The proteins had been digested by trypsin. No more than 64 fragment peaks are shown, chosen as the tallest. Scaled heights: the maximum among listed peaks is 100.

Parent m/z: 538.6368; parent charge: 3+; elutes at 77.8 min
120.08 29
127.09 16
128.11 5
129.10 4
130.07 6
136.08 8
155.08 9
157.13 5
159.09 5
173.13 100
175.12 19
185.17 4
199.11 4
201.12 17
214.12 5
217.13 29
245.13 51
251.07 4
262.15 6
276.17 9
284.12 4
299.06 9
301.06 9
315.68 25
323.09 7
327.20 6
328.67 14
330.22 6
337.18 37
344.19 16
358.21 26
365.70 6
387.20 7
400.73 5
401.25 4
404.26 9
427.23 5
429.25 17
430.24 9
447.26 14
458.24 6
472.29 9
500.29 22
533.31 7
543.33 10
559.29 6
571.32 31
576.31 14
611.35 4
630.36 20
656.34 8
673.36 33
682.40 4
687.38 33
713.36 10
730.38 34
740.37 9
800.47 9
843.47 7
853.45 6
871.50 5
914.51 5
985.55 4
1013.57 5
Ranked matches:
  SLPFIAAALGPEK(+43.01)TR, 0.90
Cleavages seen: 10 of 14 | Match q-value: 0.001 | Species: Salpingoeca rosetta | Residues whose order the peaks leave open: S1-L2, P3-A6
Peak assignments: 120.08 -> Imm-F; 127.09 -> int(GP-CO); 155.08 -> int(GP); 173.13 -> a2; 175.12 -> y1; 201.12 -> b2; 214.12 -> int(AAA); 217.13 -> int(PF-CO); 245.13 -> int(PF); 276.17 -> y2; 284.12 -> int(GPE); 327.20 -> int(IAAA); 328.67 -> y5-NH3 2+; 337.18 -> y5 2+; 358.21 -> int(LPF); 365.70 -> y6 2+; 427.23 -> b4-H2O; 429.25 -> int(PFIA); 430.24 -> y3-NH3; 447.26 -> y3; 500.29 -> int(PFIAA); 559.29 -> y4-NH3; 571.32 -> int(PFIAAA); 576.31 -> y4; 611.35 -> b6-H2O; 656.34 -> y5-NH3; 673.36 -> y5; 682.40 -> b7-H2O; 713.36 -> y6-NH3; 730.38 -> y6; 843.47 -> y7; 914.51 -> y8; 985.55 -> y9